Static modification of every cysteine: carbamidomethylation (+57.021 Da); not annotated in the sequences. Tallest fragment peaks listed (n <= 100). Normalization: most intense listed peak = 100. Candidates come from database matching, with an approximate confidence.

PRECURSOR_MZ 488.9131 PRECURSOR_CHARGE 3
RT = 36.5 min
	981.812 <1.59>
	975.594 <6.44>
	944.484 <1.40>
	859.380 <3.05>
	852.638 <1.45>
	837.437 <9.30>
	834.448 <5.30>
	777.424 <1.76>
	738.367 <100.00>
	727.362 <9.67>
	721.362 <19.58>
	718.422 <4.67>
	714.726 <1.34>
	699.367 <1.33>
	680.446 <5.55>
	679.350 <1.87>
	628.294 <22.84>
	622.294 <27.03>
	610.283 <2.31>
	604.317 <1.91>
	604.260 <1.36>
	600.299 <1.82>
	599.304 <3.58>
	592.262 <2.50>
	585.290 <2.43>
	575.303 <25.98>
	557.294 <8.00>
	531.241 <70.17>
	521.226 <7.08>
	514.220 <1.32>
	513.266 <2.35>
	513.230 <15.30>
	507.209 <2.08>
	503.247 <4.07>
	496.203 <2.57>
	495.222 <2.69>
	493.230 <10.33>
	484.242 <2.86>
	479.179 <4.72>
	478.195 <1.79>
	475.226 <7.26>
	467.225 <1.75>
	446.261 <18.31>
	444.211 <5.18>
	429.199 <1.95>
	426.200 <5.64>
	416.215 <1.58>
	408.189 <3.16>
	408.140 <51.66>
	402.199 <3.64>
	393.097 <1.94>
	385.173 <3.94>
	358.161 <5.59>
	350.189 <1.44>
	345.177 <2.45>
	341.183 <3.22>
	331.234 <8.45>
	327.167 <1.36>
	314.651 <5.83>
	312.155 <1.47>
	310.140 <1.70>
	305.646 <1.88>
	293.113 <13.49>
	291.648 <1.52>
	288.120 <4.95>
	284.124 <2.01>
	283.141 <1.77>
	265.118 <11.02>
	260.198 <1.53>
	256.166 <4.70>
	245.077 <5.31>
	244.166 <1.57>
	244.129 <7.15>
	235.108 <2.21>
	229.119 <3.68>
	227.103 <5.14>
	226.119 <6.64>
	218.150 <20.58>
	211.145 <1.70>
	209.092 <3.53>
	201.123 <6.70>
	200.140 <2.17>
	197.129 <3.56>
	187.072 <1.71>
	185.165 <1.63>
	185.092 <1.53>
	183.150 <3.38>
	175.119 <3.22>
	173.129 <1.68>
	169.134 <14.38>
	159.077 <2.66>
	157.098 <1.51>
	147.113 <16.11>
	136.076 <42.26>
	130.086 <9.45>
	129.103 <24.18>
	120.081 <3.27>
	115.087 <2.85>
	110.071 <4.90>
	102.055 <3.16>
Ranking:
#1 DKTGEPVYEDIAK (0.99)
Formula: C64H101N15O24 | Monoisotopic mass: 1463.7144 Da | Cleavages seen: 11 of 12 | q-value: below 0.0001 | Protein match: Cytoplasmic filament protein A (cfpA, Q9RR47) | Location: 456-468 | Neutral mass: 1463.717 Da | Order taken from the database: D1-K2
Annotated peaks:
738.367	y6
531.241	b5
408.140	int. YED
136.076	immonium Y
575.303	y5
129.103	y1-H2O
628.294	b6
218.150	y2
446.261	y4
147.113	y1
513.230	b5-H2O
169.134	int. PV-CO
293.113	int. YE
265.118	int. YE-CO
727.362	b7
130.086	y1-NH3
837.437	y7
331.234	y3
557.294	y5-H2O
244.129	b2
521.226	int. YEDI
201.123	y2-NH3
226.119	b2-H2O
314.651	b6++
358.161	int. EDI
245.077	int. ED
227.103	b2-NH3
288.120	int. TGE
503.247	a5
385.173	b4-NH3
229.119	int. DI
402.199	b4
197.129	int. PV
102.055	immonium E
159.077	int. TG
345.177	b3
610.283	b6-H2O
200.140	y2-H2O
507.209	int. VYED
284.124	int. GEP
429.199	int. EDIA
305.646	b6-H2O++
600.299	a6
187.072	int. GE
416.215	int. KTGE
327.167	b3-H2O
604.260	int. PVYED
699.367	a7
514.220	b5-NH3

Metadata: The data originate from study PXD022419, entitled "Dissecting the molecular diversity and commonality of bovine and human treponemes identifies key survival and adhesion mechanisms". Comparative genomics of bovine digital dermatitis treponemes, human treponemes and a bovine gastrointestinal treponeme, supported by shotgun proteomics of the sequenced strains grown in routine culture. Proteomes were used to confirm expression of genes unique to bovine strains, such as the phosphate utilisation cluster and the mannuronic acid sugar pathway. Sample details: organism: Treponema phagedenis; material: cell pellet. Digested with trypsin. Instrument used: Q Exactive.